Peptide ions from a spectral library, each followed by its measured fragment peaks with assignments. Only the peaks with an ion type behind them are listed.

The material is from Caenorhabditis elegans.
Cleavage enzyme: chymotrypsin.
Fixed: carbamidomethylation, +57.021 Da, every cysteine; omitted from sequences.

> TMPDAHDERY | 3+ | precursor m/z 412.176
    136.0758, 219 = imm Y
    182.0813, 143 = y1
    205.1006, 999 = a2
    284.1243, 105 = internal-PDA
    321.1562, 105 = y2-NH3
    324.1304, 176 = internal-DAH
    338.1824, 204 = y2
    439.1576, 84 = internal-DAHD
    467.2252, 960 = y3
    492.7103, 56 = y8-H2O²⁺
    536.2101, 69 = internal-PDAHD
    582.2521, 697 = y4
    702.2824, 61 = y5-NH3
    719.3109, 931 = y5
    790.3471, 761 = y6
    905.3732, 688 = y7
    1002.4278, 124 = y8
Confidence: very high, 99%

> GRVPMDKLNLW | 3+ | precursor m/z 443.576
    159.0917, 639 = imm W
    197.1035, 224 = b2-NH3
    200.1393, 148 = internal-LN-CO
    205.0971, 385 = y1
    214.1299, 306 = b2
    228.1344, 106 = internal-LN
    244.1292, 92 = internal-DK
    285.2031, 198 = a3
    313.1983, 560 = b3
    318.1817, 56 = y2
    344.1279, 80 = internal-PMD
    506.2718, 44 = b9²⁺
    656.3182, 999 = b6
    784.4135, 116 = b7
    869.5020, 66 = a8
    879.4877, 470 = b8-H2O
    897.4974, 192 = b8
Confidence: very high, 99%

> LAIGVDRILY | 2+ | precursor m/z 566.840
    136.0758, 114 = imm Y
    143.1183, 42 = internal-IG-CO
    157.1336, 295 = a2
    171.1128, 94 = internal-IG
    182.0809, 117 = y1
    185.1284, 245 = b2
    242.1499, 45 = internal-AIG
    270.1812, 197 = internal-IGV
    295.1643, 45 = y2
    564.3513, 108 = y4
    679.3773, 116 = y5
    725.4327, 111 = b7
    778.4473, 106 = y6
    835.4683, 999 = y7
    838.5150, 64 = b8
    948.5517, 400 = y8
    1019.5886, 209 = y9
Confidence: very high, 99%

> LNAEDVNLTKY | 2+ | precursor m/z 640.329
    136.0758, 86 = imm Y
    158.0924, 126 = internal-NA-CO
    182.0813, 68 = y1
    186.0871, 98 = internal-NA
    200.1394, 241 = a2
    201.0872, 75 = internal-AE
    211.1078, 370 = b2-NH3
    212.1396, 80 = internal-TK-H2O
    214.1188, 74 = internal-VN
    228.1343, 999 = b2
    230.1500, 447 = internal-TK
    282.1452, 85 = b3-NH3
    293.1497, 44 = y2-NH3
    298.1035, 50 = internal-AED-H2O
    299.1717, 217 = b3
    310.1765, 479 = y2
    315.1299, 58 = internal-NAE
    316.1140, 142 = internal-AED
    329.1460, 286 = internal-DVN
    329.1824, 122 = internal-NLT
    411.1884, 69 = b4-NH3
    411.2245, 349 = y3
    415.1825, 76 = internal-AEDV
    428.2516, 53 = internal-VNLT
    430.1574, 78 = internal-NAED
    442.2306, 125 = internal-DVNL
    458.1893, 66 = internal-EDVN
    524.3087, 136 = y4
    526.2142, 83 = b5-NH3
    614.3160, 42 = a6
    625.2817, 52 = b6-NH3
    638.3522, 254 = y5
    642.3104, 152 = b6
    737.4204, 146 = y6
    739.3303, 93 = b7-NH3
    756.3536, 88 = b7
    852.4462, 317 = y7
    963.4771, 74 = y8-H2O
    981.4905, 286 = y8
    1034.5193, 44 = y9-H2O
    1052.5261, 375 = y9
    1149.5430, 69 = y10-NH3
    1166.5685, 226 = y10
Confidence: very high, 99%